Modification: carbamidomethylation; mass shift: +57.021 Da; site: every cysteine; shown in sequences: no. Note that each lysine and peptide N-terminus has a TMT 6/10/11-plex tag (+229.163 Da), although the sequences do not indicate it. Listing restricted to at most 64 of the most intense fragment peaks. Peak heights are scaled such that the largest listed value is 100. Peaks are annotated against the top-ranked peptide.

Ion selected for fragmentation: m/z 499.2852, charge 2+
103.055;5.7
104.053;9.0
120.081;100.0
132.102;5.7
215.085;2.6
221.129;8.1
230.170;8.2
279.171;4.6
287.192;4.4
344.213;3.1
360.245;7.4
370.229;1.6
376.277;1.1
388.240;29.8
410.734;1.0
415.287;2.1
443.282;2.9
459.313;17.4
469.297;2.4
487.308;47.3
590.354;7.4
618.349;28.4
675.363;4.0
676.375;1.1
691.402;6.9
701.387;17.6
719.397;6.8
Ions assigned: 120.08 is immonium F | 487.31 is b3 | 388.24 is b2 | 618.35 is b4 | 701.39 is b5-H2O | 459.31 is a3 | 104.05 is immonium M | 230.17 is tag ion | 360.25 is a2 | 590.35 is a4 | 691.40 is a5 | 719.40 is b5 | 132.10 is y1 | 279.17 is y2 | 287.19 is b1 | 469.30 is b3-H2O | 370.23 is b2-H2O
Possible sequences:
- GTVMTFL (confidence 99%)
Chemical formula: C43[13C]4H77N8[15N]O12S; Intensity explained: 91%; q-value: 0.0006; Stretches of unproven order: none

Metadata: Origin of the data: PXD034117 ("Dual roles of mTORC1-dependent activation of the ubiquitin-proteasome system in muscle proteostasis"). The sample material stems from Mus musculus. Enzyme used for proteolysis: trypsin. Instrument used: Q Exactive HF.